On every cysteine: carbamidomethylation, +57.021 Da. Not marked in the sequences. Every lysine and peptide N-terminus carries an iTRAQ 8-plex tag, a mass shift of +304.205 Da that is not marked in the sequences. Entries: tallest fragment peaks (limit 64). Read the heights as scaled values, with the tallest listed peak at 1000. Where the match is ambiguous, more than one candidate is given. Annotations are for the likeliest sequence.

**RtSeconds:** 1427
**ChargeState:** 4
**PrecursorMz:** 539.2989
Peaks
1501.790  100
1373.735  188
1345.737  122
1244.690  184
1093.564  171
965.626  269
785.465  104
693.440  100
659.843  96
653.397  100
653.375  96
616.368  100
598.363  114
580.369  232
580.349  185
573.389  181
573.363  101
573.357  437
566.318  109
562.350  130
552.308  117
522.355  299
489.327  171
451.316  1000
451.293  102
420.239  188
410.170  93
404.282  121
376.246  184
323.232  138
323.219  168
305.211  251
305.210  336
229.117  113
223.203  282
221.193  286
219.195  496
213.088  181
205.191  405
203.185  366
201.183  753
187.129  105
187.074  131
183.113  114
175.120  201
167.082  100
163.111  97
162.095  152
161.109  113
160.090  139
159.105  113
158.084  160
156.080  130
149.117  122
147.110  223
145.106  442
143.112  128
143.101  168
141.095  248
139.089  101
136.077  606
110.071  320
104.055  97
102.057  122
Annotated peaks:
y1+ 451.316
y2+ 522.355
whole tag 305.211
b10+ 1373.735
b1+ 420.239
b9+ 1244.690
a10+ 1345.737
y3+ 653.397
b11+ 1501.790
Proposed peptides: {"DNGIRPSSLEQMAK": "99%"}
Modifications: only the fixed ones
Monoisotopic mass: 2153.1724 Da
Precursor mass error: -2.7 ppm
Explained intensity: 18%
Order taken from the database: N2-L9

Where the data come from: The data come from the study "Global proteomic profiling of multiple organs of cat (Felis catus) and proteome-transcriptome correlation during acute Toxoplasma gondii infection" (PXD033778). The sample is from Felis catus. Conditions of this sample: time: 7 days post-infection. The proteins had been digested by trypsin. MS/MS acquired on TripleTOF 5600.